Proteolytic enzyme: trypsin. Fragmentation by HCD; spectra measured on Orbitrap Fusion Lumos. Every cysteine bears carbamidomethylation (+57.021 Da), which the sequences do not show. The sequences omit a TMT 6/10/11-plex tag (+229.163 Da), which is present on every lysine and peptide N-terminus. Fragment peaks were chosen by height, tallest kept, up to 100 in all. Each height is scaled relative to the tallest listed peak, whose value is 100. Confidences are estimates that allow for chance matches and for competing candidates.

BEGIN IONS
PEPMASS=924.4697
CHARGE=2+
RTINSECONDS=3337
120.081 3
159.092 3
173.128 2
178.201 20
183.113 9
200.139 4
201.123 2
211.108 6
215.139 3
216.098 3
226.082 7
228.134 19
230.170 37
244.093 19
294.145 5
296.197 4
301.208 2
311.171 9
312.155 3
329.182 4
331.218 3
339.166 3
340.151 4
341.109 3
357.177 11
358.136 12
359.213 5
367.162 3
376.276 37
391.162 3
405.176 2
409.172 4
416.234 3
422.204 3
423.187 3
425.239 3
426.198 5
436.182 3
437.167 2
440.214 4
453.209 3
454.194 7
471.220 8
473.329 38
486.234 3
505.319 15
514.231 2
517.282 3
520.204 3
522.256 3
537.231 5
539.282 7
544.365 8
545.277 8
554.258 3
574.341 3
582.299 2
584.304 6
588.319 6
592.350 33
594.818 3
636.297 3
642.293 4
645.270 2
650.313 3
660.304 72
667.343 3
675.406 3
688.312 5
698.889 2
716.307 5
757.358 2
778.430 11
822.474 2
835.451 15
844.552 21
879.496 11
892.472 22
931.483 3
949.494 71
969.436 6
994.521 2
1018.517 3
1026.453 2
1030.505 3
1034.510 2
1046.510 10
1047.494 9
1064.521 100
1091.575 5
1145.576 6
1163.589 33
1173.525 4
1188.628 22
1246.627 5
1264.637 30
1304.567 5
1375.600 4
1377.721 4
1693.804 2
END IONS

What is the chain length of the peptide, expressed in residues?
The peptide is 13 residues long.

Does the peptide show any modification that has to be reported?
No modifications to list.

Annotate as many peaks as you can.
| m/z | ion |
|---|---|
| 376.28 | y1 +K |
| 473.33 | y2 +P |
| 544.37 | y3 +A |
| 675.41 | y4 +M |
| 822.47 | y5 +F |
| 879.50 | y6 +G |
| 994.52 | y7 +D |
| 1091.58 | y8 +P |
| 1188.63 | y9 +P |
| 594.82 | y9++ |
| 359.21 | b1 +E |
| 416.23 | b2 +G |
| 545.28 | b3 +E |
| 660.30 | b4 +D |
| 757.36 | b5 +P |
| 969.44 | b7 +PD |
| 1026.45 | b8 +G |
| 1173.53 | b9 +F |
| 1304.57 | b10 +M |
| 1375.60 | b11 +A |
| 642.29 | b4-H2O |
| 331.22 | a1 |
| 517.28 | a3 |
| 367.16 | PPDG internal |
| 514.23 | PPDGF internal |
| 645.27 | PPDGFM internal |
| 120.08 | immonium F |
| 230.17 | whole tag |

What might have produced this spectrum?
EGEDPPDGFMAPK (99%)

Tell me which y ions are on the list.
y1, y2, y3, y4, y5, y6, y7, y8 and y9.

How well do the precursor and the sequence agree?
The theoretical m/z is 924.4661, which gives an error of +3.9 ppm.

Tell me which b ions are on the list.
b1, b2, b3, b4, b5, b7, b8, b9, b10 and b11.

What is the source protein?
Bifunctional 3'-phosphoadenosine 5'-phosphosulfate synthase 2 (Papss2, O88428), residues 593 to 605; it is shared, with other genes numbering 1.